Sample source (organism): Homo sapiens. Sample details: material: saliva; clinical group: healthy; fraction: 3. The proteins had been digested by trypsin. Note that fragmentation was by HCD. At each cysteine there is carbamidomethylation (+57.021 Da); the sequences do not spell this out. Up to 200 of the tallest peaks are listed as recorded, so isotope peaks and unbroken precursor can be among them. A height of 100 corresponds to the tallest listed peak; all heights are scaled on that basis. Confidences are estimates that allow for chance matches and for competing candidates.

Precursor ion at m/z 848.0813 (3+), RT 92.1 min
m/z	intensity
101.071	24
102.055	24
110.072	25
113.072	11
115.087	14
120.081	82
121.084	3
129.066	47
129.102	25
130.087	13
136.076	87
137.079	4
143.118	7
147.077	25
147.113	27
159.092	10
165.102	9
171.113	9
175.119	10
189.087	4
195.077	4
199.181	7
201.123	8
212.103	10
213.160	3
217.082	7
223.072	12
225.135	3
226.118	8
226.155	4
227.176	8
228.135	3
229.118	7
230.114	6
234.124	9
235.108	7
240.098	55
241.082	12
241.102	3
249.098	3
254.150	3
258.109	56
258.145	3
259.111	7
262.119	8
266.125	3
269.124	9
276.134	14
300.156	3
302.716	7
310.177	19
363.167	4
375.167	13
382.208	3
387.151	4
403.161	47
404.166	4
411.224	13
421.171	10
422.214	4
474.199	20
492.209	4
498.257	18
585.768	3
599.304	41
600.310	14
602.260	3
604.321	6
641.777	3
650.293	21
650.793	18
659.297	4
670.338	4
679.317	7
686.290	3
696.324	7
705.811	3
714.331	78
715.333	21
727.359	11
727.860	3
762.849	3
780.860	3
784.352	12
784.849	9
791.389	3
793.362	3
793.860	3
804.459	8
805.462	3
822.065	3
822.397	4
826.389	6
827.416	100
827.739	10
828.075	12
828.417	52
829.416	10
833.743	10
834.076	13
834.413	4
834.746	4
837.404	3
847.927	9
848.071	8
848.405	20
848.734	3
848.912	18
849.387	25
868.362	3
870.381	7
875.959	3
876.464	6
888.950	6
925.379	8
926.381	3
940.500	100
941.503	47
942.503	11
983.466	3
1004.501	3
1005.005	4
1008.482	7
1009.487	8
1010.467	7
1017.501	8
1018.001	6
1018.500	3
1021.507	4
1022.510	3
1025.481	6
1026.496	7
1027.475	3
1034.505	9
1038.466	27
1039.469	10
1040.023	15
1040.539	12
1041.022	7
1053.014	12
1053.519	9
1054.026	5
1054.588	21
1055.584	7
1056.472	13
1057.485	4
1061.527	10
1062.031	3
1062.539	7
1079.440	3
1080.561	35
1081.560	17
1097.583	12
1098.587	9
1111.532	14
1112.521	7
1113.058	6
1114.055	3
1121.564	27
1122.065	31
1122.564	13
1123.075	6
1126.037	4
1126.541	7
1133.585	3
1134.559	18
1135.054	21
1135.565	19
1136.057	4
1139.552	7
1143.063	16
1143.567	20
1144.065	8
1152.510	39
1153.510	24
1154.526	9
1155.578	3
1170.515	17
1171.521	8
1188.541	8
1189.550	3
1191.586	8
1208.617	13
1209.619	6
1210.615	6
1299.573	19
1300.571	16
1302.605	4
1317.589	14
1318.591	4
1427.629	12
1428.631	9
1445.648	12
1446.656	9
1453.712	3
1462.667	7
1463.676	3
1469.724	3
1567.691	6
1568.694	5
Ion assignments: 101.071 = immonium Q; 102.055 = a(1); 110.072 = immonium H; 120.081 = immonium F; 121.084 = immonium F 13C; 129.102 = y(1)-18; 130.087 = y(1)-17; 136.076 = immonium Y; 137.079 = immonium Y 13C; 143.118 = internal-GL-28; 147.077 = y(2)-17^2; 147.113 = y(1); 171.113 = internal-GL; 189.087 = internal-TS; 199.181 = internal-LL-28; 201.123 = internal-LD-28; 217.082 = internal-DT; 227.176 = internal-LL; 228.135 = internal-LN; 229.118 = internal-LD; 230.114 = a(2); 234.124 = internal-NF-28; 235.108 = internal-YA; 240.098 = b(2)-18; 241.082 = b(2)-17; 241.102 = b(2)-18 13C; 258.109 = b(2); 259.111 = b(2) 13C; 262.119 = internal-NF; 276.134 = internal-FQ; 300.156 = y(5)^2; 310.177 = y(2); 363.167 = internal-QYA; 403.161 = b(3)-18; 404.166 = b(3)-18 13C; 411.224 = y(3); 421.171 = b(3); 422.214 = internal-HGLN; 474.199 = b(4)-18; 492.209 = b(4); 498.257 = y(4); 585.768 = b(10)^2; 599.304 = y(5); 600.310 = y(5) 13C; 602.260 = b(5)-18; 604.321 = y(10)-18^2; 650.293 = b(11)-18^2; 650.793 = b(11)-18^2 13C; 659.297 = b(11)^2; 696.324 = y(6)-18; 714.331 = y(6); 715.333 = y(6) 13C; 793.362 = b(13)-17^2; 793.860 = b(13)-17^2 13C; 827.416 = y(7); 828.417 = y(7) 13C; 829.416 = y(7) 13C2; 868.362 = b(7)-18; 888.950 = y(15)-17^2; 925.379 = b(8)-18; 926.381 = b(8)-18 13C; 940.500 = y(8); 941.503 = y(8) 13C; 942.503 = y(8) 13C2; 1017.501 = y(17)-17^2; 1018.001 = y(17)-17^2 13C; 1018.500 = y(17)-17^2 13C2; 1038.466 = b(9)-18; 1039.469 = b(9)-18 13C; 1053.014 = y(18)-17^2; 1053.519 = y(18)-17^2 13C; 1054.026 = y(18)-17^2 13C2; 1056.472 = b(9); 1061.527 = y(18)^2; 1062.031 = y(18)^2 13C; 1062.539 = y(18)^2 13C2; 1080.561 = y(9)-17; 1081.560 = y(9)-17 13C; 1097.583 = y(9); 1098.587 = y(9) 13C; 1134.559 = y(19)-17^2; 1135.054 = y(19)-17^2 13C; 1135.565 = y(19)-17^2 13C2; 1136.057 = y(19)-17^2 13C3; 1143.063 = y(19)^2; 1143.567 = y(19)^2 13C; 1144.065 = y(19)^2 13C2; 1152.510 = b(10)-18; 1153.510 = b(10)-18 13C; 1170.515 = b(10); 1171.521 = b(10) 13C; 1208.617 = y(10)-17; 1209.619 = y(10)-17 13C; 1210.615 = y(10)-17 13C2; 1299.573 = b(11)-18; 1300.571 = b(11)-18 13C; 1317.589 = b(11); 1318.591 = b(11) 13C; 1427.629 = b(12)-18; 1428.631 = b(12)-18 13C; 1445.648 = b(12); 1446.656 = b(12) 13C; 1469.724 = y(12)-17
ID: EQYAQEHGLNFQR[+0.9840]LLDTSTYK
ID confidence: 99%
Formula: C112H168N30O38
Theoretical neutral mass: 2541.2136 Da
Precursor error: +3.3 ppm
Matched intensity: 70%
From protein: Phosphomevalonate kinase (PMVK, Q15126)
Position in protein: 49-69
Organism: Homo sapiens
Neutral mass: 2541.222 Da
Residues the ladder does not order: E1-Q2, Q5-L9